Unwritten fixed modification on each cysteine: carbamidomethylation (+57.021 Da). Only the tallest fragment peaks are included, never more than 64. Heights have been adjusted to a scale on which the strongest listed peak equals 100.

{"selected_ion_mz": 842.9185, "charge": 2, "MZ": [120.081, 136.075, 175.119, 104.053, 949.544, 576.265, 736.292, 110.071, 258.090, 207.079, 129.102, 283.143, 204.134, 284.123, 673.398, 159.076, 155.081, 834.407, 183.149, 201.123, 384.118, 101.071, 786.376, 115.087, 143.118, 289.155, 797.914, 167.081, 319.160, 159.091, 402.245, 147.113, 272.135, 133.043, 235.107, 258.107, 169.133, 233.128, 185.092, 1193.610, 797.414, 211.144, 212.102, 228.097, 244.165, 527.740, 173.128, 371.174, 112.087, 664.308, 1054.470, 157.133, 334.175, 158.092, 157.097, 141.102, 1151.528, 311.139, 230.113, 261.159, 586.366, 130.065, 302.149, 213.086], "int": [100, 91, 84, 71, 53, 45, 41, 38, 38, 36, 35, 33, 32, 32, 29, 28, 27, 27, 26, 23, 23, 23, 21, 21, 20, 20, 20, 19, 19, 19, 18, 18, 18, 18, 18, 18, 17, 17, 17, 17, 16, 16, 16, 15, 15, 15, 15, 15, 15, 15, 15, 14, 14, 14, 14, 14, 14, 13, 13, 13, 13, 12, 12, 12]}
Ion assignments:
  175.119 y1 +R
  402.245 y3 +LN
  586.366 y5 +AI
  673.398 y6 +S
  949.544 y8 +YL
  786.376 y13^2
  211.144 b2 +LP
  371.174 b3 +C
  736.292 b6 +VE(na)D
  158.092 y1-NH3
  272.135 y2-NH3
  183.149 a2
  834.407 parent-NH3^2
  112.087 Imm-R-NH3
  133.043 Imm-C(cam)
  136.075 Imm-Y
Hits:
1. LPCVEDYLSAILNR plus a sodium ion in place of a proton (+21.982 Da), site not determined - very likely, 90%
Source protein: Albumin (Alb, P02770)
Location: 470-483
Measured neutral mass: 1683.822 Da

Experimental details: In terms of species, the sample is from Rattus norvegicus. Sample details: method: nanoLC-MS/MS, data-dependent acquisition, label-free. Protease used: trypsin.